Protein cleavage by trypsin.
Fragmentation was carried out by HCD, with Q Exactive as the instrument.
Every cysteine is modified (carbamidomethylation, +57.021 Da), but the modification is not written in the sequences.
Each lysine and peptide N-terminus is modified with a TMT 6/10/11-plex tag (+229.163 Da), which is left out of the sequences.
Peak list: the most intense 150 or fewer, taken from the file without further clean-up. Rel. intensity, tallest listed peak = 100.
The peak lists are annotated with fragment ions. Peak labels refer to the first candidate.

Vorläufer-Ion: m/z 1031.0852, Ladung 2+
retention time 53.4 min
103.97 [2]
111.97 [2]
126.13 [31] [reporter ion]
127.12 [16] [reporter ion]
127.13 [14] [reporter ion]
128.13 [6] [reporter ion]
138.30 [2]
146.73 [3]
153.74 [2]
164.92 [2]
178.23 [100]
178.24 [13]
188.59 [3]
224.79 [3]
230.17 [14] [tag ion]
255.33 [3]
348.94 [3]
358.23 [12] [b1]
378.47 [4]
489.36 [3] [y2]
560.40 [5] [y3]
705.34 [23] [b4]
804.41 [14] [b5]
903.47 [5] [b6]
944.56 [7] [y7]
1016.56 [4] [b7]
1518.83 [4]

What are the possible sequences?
{"QMTDVVLTPATDALK": "99%"}

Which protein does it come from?
Nuclear pore complex protein Nup93 (Nup93, Q66HC5), residues 229 to 243.

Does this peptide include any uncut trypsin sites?
Missed cleavages: none.

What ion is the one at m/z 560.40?
The ion y3 gives the peak at m/z 560.40; it corresponds to the last 3 residues (ALK), charge 1+.

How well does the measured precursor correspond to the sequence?
A theoretical m/z of 1031.0869 puts the error at -1.7 ppm.